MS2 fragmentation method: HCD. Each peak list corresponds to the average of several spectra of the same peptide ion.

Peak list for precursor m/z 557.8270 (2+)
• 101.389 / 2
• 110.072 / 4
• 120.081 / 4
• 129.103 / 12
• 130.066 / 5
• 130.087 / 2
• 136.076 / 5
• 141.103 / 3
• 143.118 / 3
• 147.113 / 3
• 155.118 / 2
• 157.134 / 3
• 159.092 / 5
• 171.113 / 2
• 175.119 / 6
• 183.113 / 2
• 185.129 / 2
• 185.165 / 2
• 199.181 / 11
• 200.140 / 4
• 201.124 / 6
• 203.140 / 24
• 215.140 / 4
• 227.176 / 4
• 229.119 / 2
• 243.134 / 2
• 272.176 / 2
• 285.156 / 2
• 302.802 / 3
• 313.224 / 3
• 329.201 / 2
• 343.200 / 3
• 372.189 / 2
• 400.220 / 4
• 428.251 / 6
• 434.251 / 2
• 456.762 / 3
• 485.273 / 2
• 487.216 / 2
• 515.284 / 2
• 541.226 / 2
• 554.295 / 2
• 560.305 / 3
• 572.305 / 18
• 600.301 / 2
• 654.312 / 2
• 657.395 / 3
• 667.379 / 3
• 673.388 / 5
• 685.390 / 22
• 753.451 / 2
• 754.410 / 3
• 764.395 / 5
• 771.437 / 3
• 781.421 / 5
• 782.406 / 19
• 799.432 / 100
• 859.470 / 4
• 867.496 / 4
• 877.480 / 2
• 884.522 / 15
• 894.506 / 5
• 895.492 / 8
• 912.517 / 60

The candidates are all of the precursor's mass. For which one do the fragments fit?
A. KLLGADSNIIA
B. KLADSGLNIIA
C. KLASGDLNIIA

It's B: KLADSGLNIIA.

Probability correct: 0.99
Identified fragments: 143.118 is internal-GL-CO, 171.113 is internal-GL, 185.129 is y(2)-H2O, 199.181 is internal-II-CO, 203.140 is y(2), 227.176 is internal-II, 285.156 is internal-GLN, 313.224 is b(3), 343.200 is b(7)++, 372.189 is internal-SGLN, 400.220 is b(8)++, 428.251 is b(4), 456.762 is b(9)++, 515.284 is b(5), 554.295 is b(6)-H2O, 572.305 is b(6), 657.395 is a(7), 667.379 is b(7)-H2O, 685.390 is b(7), 771.437 is a(8), 781.421 is b(8)-H2O, 782.406 is b(8)-NH3, 799.432 is b(8), 884.522 is a(9), 894.506 is b(9)-H2O, 895.492 is b(9)-NH3, 912.517 is b(9)